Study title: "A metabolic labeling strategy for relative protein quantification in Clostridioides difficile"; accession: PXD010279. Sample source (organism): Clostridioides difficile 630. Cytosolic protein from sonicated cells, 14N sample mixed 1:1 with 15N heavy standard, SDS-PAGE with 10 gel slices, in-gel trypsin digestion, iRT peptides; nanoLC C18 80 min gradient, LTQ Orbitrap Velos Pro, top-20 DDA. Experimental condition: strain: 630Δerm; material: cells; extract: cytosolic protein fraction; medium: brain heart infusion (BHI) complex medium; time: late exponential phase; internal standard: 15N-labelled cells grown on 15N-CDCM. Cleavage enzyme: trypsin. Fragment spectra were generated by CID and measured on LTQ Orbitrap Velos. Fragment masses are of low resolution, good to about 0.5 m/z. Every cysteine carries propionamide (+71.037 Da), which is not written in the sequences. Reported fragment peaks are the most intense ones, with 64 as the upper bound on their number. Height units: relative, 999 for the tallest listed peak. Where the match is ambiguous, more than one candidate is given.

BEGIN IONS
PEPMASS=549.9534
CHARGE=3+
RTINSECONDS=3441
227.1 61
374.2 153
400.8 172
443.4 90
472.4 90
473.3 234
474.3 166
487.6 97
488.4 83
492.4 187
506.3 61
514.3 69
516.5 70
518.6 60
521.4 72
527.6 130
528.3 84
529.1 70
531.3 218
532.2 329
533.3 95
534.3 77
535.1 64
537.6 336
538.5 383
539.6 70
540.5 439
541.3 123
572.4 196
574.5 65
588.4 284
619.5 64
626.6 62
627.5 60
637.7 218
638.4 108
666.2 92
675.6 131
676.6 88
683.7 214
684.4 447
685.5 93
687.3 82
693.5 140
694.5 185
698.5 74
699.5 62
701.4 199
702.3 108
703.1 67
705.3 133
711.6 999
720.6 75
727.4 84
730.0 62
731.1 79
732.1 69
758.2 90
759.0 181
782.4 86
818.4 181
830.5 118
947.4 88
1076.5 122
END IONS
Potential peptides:
1. YVEDPTLEEVVINK (almost certain, 99%)
Elemental formula: C74H118N16O26
Calculated mass: 1646.8403 Da
Mass error: -1.2 ppm
Matched intensity: 37%
Bond coverage: 8 of 13
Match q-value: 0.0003
Source protein: Lon protease (lon, Q180E4)
Protein positions: 566-579
Measured neutral mass: 1646.838 Da
Order taken from the database: Y1-V2, E3-T6, N13-K14
Annotation:
374.2,y3
473.3,y4
572.4,y5
701.4,y6
830.5,y7
472.4,y8²⁺
693.5,y12²⁺
705.3,b6
818.4,b7
947.4,b8
1076.5,b9
538.5,b9²⁺
588.4,b10²⁺
637.7,b11²⁺
694.5,b12²⁺
687.3,b6-H2O
400.8,b7-H2O²⁺
684.4,y6-NH3 or y12-H2O²⁺
702.3,y6 M+1